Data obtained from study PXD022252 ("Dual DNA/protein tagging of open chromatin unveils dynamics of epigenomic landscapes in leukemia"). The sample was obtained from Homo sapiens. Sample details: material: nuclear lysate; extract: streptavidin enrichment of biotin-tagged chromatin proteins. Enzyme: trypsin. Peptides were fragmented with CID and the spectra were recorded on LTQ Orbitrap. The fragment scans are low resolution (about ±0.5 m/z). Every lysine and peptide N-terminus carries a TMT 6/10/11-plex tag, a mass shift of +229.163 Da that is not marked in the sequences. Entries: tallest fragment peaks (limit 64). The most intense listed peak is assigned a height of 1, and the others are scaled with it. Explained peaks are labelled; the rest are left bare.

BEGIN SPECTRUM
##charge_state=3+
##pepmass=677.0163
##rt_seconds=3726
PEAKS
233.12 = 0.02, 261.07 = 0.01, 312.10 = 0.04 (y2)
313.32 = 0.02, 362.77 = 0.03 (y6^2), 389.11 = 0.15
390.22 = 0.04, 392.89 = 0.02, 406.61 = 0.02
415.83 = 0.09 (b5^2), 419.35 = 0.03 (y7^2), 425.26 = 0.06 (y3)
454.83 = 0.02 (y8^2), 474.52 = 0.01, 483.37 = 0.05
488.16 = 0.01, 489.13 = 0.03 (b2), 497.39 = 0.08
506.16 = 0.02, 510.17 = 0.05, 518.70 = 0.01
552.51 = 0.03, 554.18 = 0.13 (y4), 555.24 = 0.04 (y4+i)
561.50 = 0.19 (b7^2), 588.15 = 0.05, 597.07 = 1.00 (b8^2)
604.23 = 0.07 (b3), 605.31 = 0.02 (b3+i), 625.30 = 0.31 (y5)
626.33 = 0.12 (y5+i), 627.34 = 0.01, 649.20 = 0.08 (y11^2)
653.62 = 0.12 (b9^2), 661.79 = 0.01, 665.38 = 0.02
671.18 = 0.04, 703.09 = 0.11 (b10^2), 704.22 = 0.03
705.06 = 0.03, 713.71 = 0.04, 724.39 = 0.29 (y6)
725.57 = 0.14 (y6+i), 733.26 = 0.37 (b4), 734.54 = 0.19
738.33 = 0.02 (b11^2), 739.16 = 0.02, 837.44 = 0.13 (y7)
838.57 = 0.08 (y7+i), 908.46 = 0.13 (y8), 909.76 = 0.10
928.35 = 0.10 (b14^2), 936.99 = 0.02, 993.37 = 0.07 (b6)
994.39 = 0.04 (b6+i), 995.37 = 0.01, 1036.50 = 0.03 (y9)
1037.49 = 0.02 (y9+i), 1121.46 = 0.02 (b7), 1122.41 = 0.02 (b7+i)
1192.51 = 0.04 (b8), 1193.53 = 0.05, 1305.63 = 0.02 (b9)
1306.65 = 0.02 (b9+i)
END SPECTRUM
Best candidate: MQDEPYQALVAELHR
Reliability: confident, 99%
Theoretical neutral mass: 2028.0302 Da
Explained intensity: 78%
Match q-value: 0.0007
Protein match: Exocyst complex component 3-like protein 2 (EXOC3L2, Q2M3D2)
Position in protein: 608-622
Taxon: Homo sapiens
Observed mass: 2028.027 Da
Stretches of unproven order: M1-Q2